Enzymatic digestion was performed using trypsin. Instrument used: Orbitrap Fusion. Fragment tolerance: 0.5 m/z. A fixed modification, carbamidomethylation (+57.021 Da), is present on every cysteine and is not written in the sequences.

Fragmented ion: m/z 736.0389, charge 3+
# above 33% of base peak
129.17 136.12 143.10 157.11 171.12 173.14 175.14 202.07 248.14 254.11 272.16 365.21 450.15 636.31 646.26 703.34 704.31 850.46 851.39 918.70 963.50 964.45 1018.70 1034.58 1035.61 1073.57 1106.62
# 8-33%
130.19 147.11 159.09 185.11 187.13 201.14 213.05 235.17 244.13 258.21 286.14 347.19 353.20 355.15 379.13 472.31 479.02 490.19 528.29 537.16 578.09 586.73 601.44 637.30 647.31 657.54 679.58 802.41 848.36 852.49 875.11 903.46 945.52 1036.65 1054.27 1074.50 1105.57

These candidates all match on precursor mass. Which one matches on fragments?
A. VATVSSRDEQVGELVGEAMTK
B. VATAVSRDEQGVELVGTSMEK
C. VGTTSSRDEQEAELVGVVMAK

It's A: VATVSSRDEQVGELVGEAMTK. Matched b and y ion counts: 18 for A, 6 for B and 8 for C.

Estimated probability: 0.99
Peak identities: y1 147.11, y2 248.14, y3 379.13, y4 450.15, y6 636.31, y8 848.36, y10 1034.58, y16++ 875.11, y17++ 918.70, y19++ 1018.70, y20++ 1054.27, y20+++ 703.34, b2 171.12, b3 272.16, b9 945.52, b10 1073.57, b10++ 537.16, b11++ 586.73, y1-H2O 129.17, b3-H2O 254.11, b4-H2O 353.20, a2 143.10, a3 244.13, b10-H2O++ or b6-NH3 528.29, y19+++ or b13++ 679.58, y6 M+1 637.30, y10 M+1 1035.61, b10 M+1 1074.50